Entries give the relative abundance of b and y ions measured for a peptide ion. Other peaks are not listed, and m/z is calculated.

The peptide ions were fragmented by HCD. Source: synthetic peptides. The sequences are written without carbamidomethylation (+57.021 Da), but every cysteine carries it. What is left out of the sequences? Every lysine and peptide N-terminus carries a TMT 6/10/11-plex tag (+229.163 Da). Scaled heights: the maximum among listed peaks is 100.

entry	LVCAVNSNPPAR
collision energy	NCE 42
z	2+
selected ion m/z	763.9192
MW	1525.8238
|mz|int|Ion|
|---|---|---|
|343.254|100|b1|
|440.262|82|y4|
|175.119|49|y1|
|442.323|39|b2|
|673.390|38|b4|
|602.353|30|b3|
|772.459|19|b5|
|1085.516|12|y10|
|1184.584|11|y11|
|343.209|10|y3|
|886.502|10|b6|
|554.305|9|y5|
|755.379|8|y7|
|641.337|7|y6|
|925.485|6|y9|
|1087.577|6|b8|
|854.448|5|y8|
|973.534|5|b7|
|246.156|3|y2|
END

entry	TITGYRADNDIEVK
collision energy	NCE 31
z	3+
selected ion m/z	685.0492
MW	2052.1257
|mz|int|Ion|
|---|---|---|
|668.838|100|b10^2+|
|554.303|63|b8^2+|
|717.471|43|y4|
|475.344|22|y2|
|376.276|20|y1|
|604.387|20|y3|
|789.902|15|b12^2+|
|946.541|14|y6|
|331.218|8|b1|
|461.271|8|b6^2+|
|861.965|7|y13^2+|
|805.423|6|y12^2+|
|444.302|5|b2|
|602.371|5|b4|
|611.325|5|b9^2+|
|839.436|5|b13^2+|
|725.380|4|b11^2+|
|765.434|4|b5|
|832.498|3|y5|
|726.388|2|y10^2+|
|754.899|2|y11^2+|
|1132.605|2|y8|
|496.790|1|b7^2+|
|644.857|1|y9^2+|
|1061.568|1|y7|
END

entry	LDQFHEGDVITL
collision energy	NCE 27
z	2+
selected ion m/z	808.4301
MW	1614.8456
|mz|int|Ion|
|---|---|---|
|635.817|100|b9^2+|
|692.359|76|b10^2+|
|586.283|56|b8^2+|
|742.883|23|b11^2+|
|500.258|6|b6^2+|
|870.467|6|b5|
|233.150|4|y2|
|733.408|4|b4|
|458.281|3|b2|
|528.769|3|b7^2+|
|999.510|2|b6|
|1270.627|2|b9|
|346.234|1|y3|
|883.452|1|y8|
|1171.558|1|b8|
END

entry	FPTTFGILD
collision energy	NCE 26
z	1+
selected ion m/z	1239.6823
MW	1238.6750
|mz|int|Ion|
|---|---|---|
|993.561|100|b7|
|1106.645|87|b8|
|863.451|55|y8|
|823.455|43|b5|
|377.239|42|b1|
|880.477|34|b6|
|676.387|28|b4|
|575.339|15|b3|
|474.291|3|b2|
|564.303|2|y5|
|665.350|2|y6|
END